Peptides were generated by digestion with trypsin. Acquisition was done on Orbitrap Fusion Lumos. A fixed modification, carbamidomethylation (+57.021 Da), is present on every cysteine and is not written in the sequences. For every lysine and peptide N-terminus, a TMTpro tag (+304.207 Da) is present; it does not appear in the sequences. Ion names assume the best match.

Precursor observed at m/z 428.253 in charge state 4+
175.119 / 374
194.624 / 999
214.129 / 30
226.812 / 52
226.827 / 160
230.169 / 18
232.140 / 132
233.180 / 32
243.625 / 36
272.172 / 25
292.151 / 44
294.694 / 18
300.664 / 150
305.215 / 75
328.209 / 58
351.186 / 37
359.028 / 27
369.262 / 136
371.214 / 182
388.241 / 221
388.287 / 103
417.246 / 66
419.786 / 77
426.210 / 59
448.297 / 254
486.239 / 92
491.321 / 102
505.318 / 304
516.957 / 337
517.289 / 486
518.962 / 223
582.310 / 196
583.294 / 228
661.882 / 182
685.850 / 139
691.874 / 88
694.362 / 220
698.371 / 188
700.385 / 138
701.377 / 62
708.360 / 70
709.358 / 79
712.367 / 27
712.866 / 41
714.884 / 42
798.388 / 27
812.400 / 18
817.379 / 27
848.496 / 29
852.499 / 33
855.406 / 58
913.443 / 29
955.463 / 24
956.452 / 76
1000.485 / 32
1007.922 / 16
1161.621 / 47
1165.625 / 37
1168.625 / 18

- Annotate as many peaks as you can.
  175.119 y1 +R; 388.241 y3 +GR; 194.624 y3^2; 300.664 y5^2 +PD; 351.186 y6^2 +T; 369.262 b1^2 +K; 419.786 b2^2 +T; 448.297 b3^2 +G; 505.318 b4^2 +N; 661.882 b7^2 +TPD; 371.214 y3-17; 486.239 y4-17; 243.625 y4-17^2; 582.310 y5-18; 583.294 y5-17; 292.151 y5-17^2; 798.388 y7-17; 855.406 y8-17; 955.463 y9-18; 956.452 y9-17; 214.129 int. GR; 426.210 int. PDGR; 305.215 cleaved tag

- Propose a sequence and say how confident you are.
  KTGNTPDGRR
Assignment confidence: 99%

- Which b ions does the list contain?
  b1, b2, b3, b4 and b7.